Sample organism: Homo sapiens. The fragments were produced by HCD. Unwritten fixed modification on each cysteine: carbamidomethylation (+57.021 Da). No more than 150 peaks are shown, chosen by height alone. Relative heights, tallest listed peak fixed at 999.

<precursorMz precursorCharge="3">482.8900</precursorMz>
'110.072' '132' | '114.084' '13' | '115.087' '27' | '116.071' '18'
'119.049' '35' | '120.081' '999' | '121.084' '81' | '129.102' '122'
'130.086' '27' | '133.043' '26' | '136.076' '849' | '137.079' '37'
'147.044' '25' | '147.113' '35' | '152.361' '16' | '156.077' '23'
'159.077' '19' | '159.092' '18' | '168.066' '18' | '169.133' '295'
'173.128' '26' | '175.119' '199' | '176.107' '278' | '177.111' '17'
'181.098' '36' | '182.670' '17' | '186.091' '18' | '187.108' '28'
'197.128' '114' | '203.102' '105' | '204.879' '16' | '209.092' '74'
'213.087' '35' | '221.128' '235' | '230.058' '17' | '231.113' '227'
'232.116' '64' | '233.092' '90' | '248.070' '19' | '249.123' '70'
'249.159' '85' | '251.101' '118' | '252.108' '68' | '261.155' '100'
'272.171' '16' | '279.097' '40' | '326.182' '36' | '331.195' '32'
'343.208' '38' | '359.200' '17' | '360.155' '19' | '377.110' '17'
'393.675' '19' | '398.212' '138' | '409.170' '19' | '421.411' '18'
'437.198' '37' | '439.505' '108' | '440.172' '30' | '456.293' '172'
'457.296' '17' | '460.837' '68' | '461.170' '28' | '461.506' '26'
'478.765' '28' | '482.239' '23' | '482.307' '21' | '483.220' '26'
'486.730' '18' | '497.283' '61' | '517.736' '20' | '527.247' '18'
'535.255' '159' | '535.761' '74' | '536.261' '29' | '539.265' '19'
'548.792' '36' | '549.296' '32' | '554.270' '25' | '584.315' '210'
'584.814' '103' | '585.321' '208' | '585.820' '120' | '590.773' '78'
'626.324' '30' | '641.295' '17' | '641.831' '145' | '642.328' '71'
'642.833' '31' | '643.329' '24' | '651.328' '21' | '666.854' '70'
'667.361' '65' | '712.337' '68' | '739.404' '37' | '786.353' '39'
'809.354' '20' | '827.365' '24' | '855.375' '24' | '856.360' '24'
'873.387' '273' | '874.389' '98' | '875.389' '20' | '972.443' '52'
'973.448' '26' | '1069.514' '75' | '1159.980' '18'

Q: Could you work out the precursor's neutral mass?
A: The value is 1445.648 Da, the product of (m/z − 1.00728) and 3.

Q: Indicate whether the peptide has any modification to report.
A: No reportable modification.

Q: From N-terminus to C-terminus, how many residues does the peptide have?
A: It has 12 residues.

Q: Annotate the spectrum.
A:
* 120.081 = Imm-F
* 169.133 = internal-PV-CO
* 873.387 = y7
* 221.128 = a2
* 231.113 = b2-H2O
* 535.255 = y9(2+)
* 398.212 = y3
* 110.072 = Imm-H
* 129.102 = y1-H2O
* 197.128 = internal-PV
* 261.155 = y2
* 874.389 = y7 isotope
* 121.084 = Imm-F isotope
* 590.773 = y10-H2O(2+)
* 1069.514 = y9
* 535.761 = y9(2+) isotope
* 249.123 = b2
* 252.108 = internal-HN
* 232.116 = b2-H2O isotope
* 497.283 = y4
* 972.443 = y8
* 786.353 = y6
* 437.198 = y7(2+)
* 147.113 = y1
* 626.324 = y5
* 536.261 = y9(2+) 2nd isotope
* 187.108 = internal-VS
* 130.086 = y1-NH3
* 133.043 = Imm-C(cam)
* 973.448 = y8 isotope
* 856.360 = y7-NH3
* 855.375 = y7-H2O
* 875.389 = y7 2nd isotope
* 393.675 = y6(2+)
* 248.070 = internal-SC
* 360.155 = b3-H2O
* 486.730 = y8(2+)
* 230.058 = internal-SC-H2O
* 377.110 = internal-SCE
* 641.295 = y11-H2O(2+)

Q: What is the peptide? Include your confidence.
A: FTEPVSCEVHNK 0.90

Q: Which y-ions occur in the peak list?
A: y1, y2, y3, y4, y5, y6, y7, y8 and y9.

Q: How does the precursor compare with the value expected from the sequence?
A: Compared with the calculated m/z (482.8942), the error amounts to -8.8 ppm.

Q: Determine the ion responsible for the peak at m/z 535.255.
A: The ion y9(2+) accounts for m/z 535.255: the last 9 residues (PVSCEVHNK), charge 2+.